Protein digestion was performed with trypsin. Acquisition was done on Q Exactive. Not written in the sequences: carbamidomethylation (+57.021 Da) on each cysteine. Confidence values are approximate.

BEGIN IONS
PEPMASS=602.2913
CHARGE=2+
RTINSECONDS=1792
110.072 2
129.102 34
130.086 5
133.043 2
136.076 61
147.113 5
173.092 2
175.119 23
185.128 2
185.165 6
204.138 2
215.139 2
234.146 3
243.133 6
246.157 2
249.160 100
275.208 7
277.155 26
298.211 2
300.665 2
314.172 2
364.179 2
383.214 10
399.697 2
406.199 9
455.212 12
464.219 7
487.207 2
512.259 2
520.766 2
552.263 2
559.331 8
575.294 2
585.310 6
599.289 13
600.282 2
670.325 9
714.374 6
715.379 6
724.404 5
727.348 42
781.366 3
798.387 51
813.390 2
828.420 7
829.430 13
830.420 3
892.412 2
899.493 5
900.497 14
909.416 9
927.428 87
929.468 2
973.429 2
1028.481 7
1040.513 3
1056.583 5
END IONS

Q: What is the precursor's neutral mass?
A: Applying (m/z − 1.00728) × 2 yields 1202.568 Da.

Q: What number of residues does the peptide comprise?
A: The peptide has 11 residues.

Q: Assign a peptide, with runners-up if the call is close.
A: {"YIEAGASEHAR": 0.99}

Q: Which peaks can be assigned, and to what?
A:
ion	m/z
immonium H	110.07
immonium Y	136.08
y1	175.12
internal IE-CO	215.14
internal IE	243.13
y2	246.16
a2	249.16
b2	277.16
internal IEA	314.17
y7++	364.18
y3	383.21
y8++	399.70
b3	406.20
y9-H2O++	455.21
y9++	464.22
y4	512.26
y5	599.29
y6	670.33
y7	727.35
y8-NH3	781.37
y8	798.39
y9-H2O	909.42
y9	927.43
y10	1040.51

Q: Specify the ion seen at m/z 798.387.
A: Peak m/z 798.387 -> y8: the last 8 residues (AGASEHAR), charge 1+.

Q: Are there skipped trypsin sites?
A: None were missed.

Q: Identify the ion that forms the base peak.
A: That's a2 at m/z 249.160, in other words the first 2 residues (YI), charge 1+, minus CO.